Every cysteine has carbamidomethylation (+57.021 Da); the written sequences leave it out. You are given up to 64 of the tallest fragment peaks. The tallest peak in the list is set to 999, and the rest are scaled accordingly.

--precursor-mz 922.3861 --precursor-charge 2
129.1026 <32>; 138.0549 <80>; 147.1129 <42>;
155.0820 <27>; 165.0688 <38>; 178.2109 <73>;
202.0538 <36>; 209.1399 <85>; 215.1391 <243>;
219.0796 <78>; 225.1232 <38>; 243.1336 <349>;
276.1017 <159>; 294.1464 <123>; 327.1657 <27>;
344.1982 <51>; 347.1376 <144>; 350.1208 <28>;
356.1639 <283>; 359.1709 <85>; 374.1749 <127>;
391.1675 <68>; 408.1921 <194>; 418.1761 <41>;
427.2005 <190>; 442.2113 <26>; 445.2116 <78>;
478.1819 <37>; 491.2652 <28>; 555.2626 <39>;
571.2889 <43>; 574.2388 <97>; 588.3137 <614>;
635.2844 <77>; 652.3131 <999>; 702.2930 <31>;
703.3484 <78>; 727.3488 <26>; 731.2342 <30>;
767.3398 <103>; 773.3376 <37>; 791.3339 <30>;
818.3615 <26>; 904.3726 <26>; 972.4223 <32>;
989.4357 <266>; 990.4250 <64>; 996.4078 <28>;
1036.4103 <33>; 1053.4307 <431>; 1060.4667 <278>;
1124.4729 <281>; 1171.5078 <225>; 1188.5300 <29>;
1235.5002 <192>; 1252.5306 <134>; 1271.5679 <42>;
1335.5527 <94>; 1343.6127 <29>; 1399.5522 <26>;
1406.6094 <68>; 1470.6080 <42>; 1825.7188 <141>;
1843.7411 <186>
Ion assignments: y1 +K 147.1129; y2 +M[+15.9949] 294.1464; y3 +N 408.1921; y4 +F 555.2626; y5 +P 652.3131; y6 +D 767.3398; y8 +ND 996.4078; y9 +G 1053.4307; y10 +A 1124.4729; y11 +Q 1252.5306; y12 +M[+15.9949] 1399.5522; y13 +A 1470.6080; b2 +EL 243.1336; b3 +M 374.1749; b4 +A 445.2116; b7 +M[+15.9949]QA 791.3339; y1-H2O 129.1026; y3-NH3 391.1675; y4-CH4SO 491.2652; y5-CH4SO 588.3137; y5-NH3 635.2844; y9-CH4SO 989.4357; y9-NH3 1036.4103; y10-CH4SO 1060.4667; y11-CH4SO 1188.5300; y11-NH3 1235.5002; y13-CH4SO 1406.6094; b2-H2O 225.1232; b3-H2O 356.1639; b4-H2O 427.2005; b5-H2O 574.2388; b6-H2O 702.2930; b7-CH4SO 727.3488; b7-H2O 773.3376; a2 215.1391; internal-AM[+15.9949] 219.0796; internal-M[+15.9949]Q 276.1017; internal-AM[+15.9949]Q 347.1376; internal-MAM[+15.9949] 350.1208; internal-PFN 359.1709; internal-AM[+15.9949]QA 418.1761; internal-MAM[+15.9949]Q 478.1819
Sequences that fit:
#1 ELMAM[+15.9949]QAGNDDPFNM[+15.9949]K 0.99
PTMs: oxidation on M5 and oxidation on M15; Explained intensity: 81%; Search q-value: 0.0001; Stretches of unproven order: E1-L2, N9-D10

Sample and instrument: The study's record names Spodoptera frugiperda and Trichoplusia ni. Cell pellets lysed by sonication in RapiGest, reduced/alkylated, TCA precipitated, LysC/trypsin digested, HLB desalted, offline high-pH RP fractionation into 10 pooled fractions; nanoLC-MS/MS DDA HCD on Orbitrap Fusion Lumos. The sample: strain: High Five; material: cells; extract: tryptic peptides, high pH reversed-phase prefractionated; method: MaxQuant Andromeda peak list, HCD FTMS. Digestion of the proteins employed trypsin. Note that fragments of known charge are reported as if singly charged.